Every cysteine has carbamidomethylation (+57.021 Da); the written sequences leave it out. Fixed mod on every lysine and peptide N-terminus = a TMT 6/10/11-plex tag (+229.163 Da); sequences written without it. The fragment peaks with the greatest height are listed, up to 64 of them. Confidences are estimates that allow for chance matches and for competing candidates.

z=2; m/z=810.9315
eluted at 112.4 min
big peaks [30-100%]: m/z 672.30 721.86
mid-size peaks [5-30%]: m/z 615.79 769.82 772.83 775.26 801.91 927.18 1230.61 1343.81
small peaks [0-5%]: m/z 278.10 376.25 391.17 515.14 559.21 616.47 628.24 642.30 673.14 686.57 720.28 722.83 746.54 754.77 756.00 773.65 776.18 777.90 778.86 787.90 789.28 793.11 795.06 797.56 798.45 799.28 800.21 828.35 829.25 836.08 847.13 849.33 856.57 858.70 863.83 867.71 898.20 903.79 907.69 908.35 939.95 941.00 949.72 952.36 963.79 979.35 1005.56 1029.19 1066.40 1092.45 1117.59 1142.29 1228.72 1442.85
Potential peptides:
1. AEVITCDVLLVC (prob. 90%)
Modified residues: only the fixed ones
Chemical formula: C67[13C]4H122N15[15N]O22S2
Calculated mass: 1619.8466 Da
Precursor mass error: +1.2 ppm
Bond coverage: 5 of 11
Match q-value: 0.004
Protein: Dihydrolipoyl dehydrogenase, mitochondrial (Dld, O08749)
Position in protein: 301-312
Organism: Mus musculus
Precursor neutral mass: 1619.848 Da
Peptide ends: one end was not made by the enzyme
Residues the ladder does not order: A1-I4, T5-V8
Explained peaks:
  1343.81 b10
  1230.61 b9
  801.91 prec-18^2
  278.10 y2
  1117.59 b8
  1442.85 b11
  642.30 b4

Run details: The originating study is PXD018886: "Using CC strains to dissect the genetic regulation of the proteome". Sampled organism(s): Mus musculus. Sample details: material: liver; strain: Collaborative Cross inbred strains (mixed); mixed: 10 Collaborative Cross mice of both sexes plus pooled reference channel. The peptides result from digestion with trypsin. Instrument: Orbitrap Fusion Lumos, CID. Fragments were measured at unit resolution, so match them within 0.5 m/z.